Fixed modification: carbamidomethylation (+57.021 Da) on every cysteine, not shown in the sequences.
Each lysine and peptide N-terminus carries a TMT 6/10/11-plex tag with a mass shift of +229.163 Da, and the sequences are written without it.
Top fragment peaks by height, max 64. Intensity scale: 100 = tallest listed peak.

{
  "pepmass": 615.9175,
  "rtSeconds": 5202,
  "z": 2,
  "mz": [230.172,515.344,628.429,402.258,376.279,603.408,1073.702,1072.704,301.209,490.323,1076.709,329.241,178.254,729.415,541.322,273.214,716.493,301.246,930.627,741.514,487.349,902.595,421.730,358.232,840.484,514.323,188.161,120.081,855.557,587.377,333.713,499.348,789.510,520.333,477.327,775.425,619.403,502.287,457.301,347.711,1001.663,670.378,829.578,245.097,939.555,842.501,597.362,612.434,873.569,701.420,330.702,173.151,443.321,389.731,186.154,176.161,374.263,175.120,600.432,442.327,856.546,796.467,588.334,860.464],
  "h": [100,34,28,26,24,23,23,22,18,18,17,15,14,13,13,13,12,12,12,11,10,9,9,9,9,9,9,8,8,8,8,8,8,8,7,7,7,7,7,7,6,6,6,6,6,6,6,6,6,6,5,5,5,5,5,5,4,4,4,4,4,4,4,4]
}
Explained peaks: 376.279 = y1+ +K | 520.333 = y3+ +SG | 619.403 = y4+ +V | 789.510 = y6+ +GI | 902.595 = y7+ +I | 329.241 = b1+ +V | 442.327 = b2+ +I | 499.348 = b3+ +G | 612.434 = b4+ +I | 855.557 = b7+ +VSG | 358.232 = y5-NH3++ | 301.246 = a1+ | 230.172 = tag ion
Best hit: VIGIVSGK
ID confidence: near certain, 98%
Formula: C51[13C]8H105N11[15N]2O14; Calculated monoisotopic mass: 1229.8113 Da; Share of listed intensity explained: 30%; Cleavages seen: 6 of 7; Protein's organism: Desulfitobacterium hafniense; Neutral mass: 1229.820 Da; Order not fixed by the main ion series: S6-G7

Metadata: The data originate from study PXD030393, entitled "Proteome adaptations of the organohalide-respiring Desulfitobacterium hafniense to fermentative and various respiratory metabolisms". organism=Desulfitobacterium hafniense DCB-2. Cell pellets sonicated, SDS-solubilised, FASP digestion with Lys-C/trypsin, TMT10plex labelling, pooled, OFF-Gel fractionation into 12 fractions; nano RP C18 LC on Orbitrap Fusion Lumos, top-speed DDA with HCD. Conditions of this sample: strain: DCB-2; material: cells; extract: OFF-Gel peptide fraction; fraction: 12. The peptides come from proteins digested with trypsin. Instrument and fragmentation method: Orbitrap Fusion Lumos, HCD.